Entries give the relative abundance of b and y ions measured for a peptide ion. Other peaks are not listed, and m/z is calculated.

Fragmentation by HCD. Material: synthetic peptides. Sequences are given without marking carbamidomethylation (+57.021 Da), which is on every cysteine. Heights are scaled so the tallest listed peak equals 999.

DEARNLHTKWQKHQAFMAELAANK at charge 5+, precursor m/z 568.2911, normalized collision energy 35
147.113/460 y(1)
202.119/50 y(4) 2+
245.077/50 b(2)
258.661/70 y(5) 2+
261.156/599 y(2)
332.193/440 y(3)
403.230/999 y(4)
418.704/90 b(7) 2+
469.228/100 b(8) 2+
516.314/430 y(5)
533.273/200 y(10) 2+
586.258/50 b(5)
591.636/50 y(15) 3+
615.315/240 b(15) 3+
626.315/90 b(10) 2+
645.357/200 y(6)
664.338/360 b(16) 3+
690.344/90 b(11) 2+
699.342/210 b(6)
708.018/170 b(17) 3+
716.394/150 y(7)
731.697/240 b(18) 3+
774.711/130 b(19) 3+
836.401/170 b(7)
922.469/60 b(15) 2+
937.449/70 b(8)
996.003/60 b(16) 2+

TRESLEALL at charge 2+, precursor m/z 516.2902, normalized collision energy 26
132.102/190 y(1)
245.186/150 y(2)
258.156/10 b(2)
316.223/10 y(3)
358.682/50 b(6) 2+
394.201/190 b(7) 2+
450.743/60 b(8) 2+
587.315/40 b(5)
716.357/200 b(6)
787.394/999 b(7)
900.479/430 b(8)

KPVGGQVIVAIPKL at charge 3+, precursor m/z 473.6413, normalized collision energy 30
226.155/340 b(2)
260.197/60 y(2)
284.166/70 b(6) 2+
320.723/30 y(6) 2+
325.223/30 b(3)
333.700/60 b(7) 2+
357.250/999 y(3)
390.242/20 b(8) 2+
470.334/150 y(4)
541.371/240 y(5)
567.325/430 b(6)
640.439/340 y(6)
666.393/769 b(7)
753.523/70 y(7)
779.477/220 b(8)
878.546/10 b(9)
949.583/20 b(10)

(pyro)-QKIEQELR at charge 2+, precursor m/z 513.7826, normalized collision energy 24
175.119/300 y(1)
240.134/999 b(2)
288.203/699 y(2)
353.218/819 b(3)
394.219/140 y(6) 2+
417.246/490 y(3)
458.267/20 y(7) 2+
482.261/440 b(4)
545.304/879 y(4)
610.320/100 b(5)
674.347/959 y(5)
739.362/190 b(6)
787.431/569 y(6)
852.446/70 b(7)

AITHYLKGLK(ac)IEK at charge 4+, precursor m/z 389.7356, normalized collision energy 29
147.113/360 y(1)
185.128/130 b(2)
276.155/200 y(2)
280.176/30 y(4) 2+
336.718/30 y(5) 2+
365.229/50 y(6) 2+
389.239/340 y(3)
424.255/999 y(10) 3+
429.276/300 y(7) 2+
457.938/929 y(11) 3+
485.818/190 y(8) 2+
495.633/210 y(12) 3+
499.295/30 b(9) 2+
559.345/320 y(4)
567.350/659 y(9) 2+
584.348/10 b(10) 2+
586.298/10 b(5)
635.880/470 y(10) 2+
672.429/90 y(5)
686.403/320 y(11) 2+
699.382/10 b(6)
729.451/629 y(6)
857.545/280 y(7)
970.630/150 y(8)
1133.693/110 y(9)

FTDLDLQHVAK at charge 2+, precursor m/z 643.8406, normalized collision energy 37
147.113/400 y(1)
218.150/599 y(2)
249.123/619 b(2)
317.218/360 y(3)
348.214/50 y(6) 2+
364.150/789 b(3)
405.727/70 y(7) 2+
454.277/999 y(4)
462.269/130 y(8) 2+
477.234/70 b(4)
519.783/70 y(9) 2+
570.306/70 y(10) 2+
582.336/270 y(5)
592.261/80 b(5)
695.420/400 y(6)
810.447/609 y(7)
833.404/40 b(7)
923.531/290 y(8)
970.463/50 b(8)
1038.558/430 y(9)
1069.531/20 b(9)
1139.605/160 y(10)

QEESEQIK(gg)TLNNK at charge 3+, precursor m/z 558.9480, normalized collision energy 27
147.113/60 y(1)
258.108/90 b(2)
261.156/130 y(2)
295.169/10 y(5) 2+
375.199/270 y(3)
387.151/30 b(3)
416.238/629 y(6) 2+
472.780/260 y(7) 2+
474.183/50 b(4)
488.283/270 y(4)
536.809/70 y(8) 2+
589.330/999 y(5)
601.330/60 y(9) 2+
603.226/100 b(5)
644.846/180 y(10) 2+
709.368/130 y(11) 2+
731.284/130 b(6)
764.866/30 b(12) 2+
773.889/30 y(12) 2+
831.468/460 y(6)
844.368/80 b(7)
944.552/110 y(7)
1072.611/20 y(8)

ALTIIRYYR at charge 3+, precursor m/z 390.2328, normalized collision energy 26
175.119/30 y(1)
185.128/60 b(2)
385.719/40 y(5) 2+
442.261/90 y(6) 2+
492.785/999 y(7) 2+
549.327/130 y(8) 2+

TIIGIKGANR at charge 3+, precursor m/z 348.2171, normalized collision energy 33
175.119/509 y(1)
215.139/200 b(2)
273.161/210 y(5) 2+
289.162/40 y(2)
329.703/30 y(6) 2+
358.214/200 y(7) 2+
360.199/60 y(3)
414.756/150 y(8) 2+
417.220/999 y(4)
545.315/649 y(5)
658.399/80 y(6)
715.421/290 y(7)

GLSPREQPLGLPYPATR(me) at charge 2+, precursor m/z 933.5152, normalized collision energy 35
171.113/60 b(2)
189.135/669 y(1)
290.182/50 y(2)
458.272/220 y(4)
511.299/60 b(5)
518.283/90 b(10) 2+
574.825/90 b(11) 2+
640.341/220 b(6)
718.388/629 y(6)
768.400/180 b(7)
804.946/430 y(14) 2+
831.472/90 y(7)
888.494/260 y(8)
978.537/70 b(9)
1001.578/70 y(9)
1035.558/200 b(10)
1098.631/999 y(10)
1148.642/719 b(11)
1226.689/190 y(11)
1355.732/110 y(12)
1408.758/440 b(13)
1695.918/80 y(15)

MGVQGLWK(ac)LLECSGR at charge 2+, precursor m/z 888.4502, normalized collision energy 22
175.119/50 y(1)
189.069/50 b(2)
232.140/130 y(2)
288.138/110 b(3)
319.172/150 y(3)
416.196/270 b(4)
473.218/90 b(5)
479.203/509 y(4)
586.302/390 b(6)
595.803/10 y(9) 2+
608.246/719 y(5)
721.330/569 y(6)
744.885/599 y(12) 2+
772.381/290 b(7)
794.419/190 y(13) 2+
822.930/80 y(14) 2+
834.414/629 y(7)
942.487/390 b(8)
1004.519/649 y(8)
1055.571/360 b(9)
1168.655/370 b(10)
1190.599/999 y(9)
1297.697/260 b(11)
1303.683/140 y(10)
1360.704/629 y(11)
1457.728/70 b(12)
1488.763/70 y(12)
1544.760/50 b(13)
1601.781/30 b(14)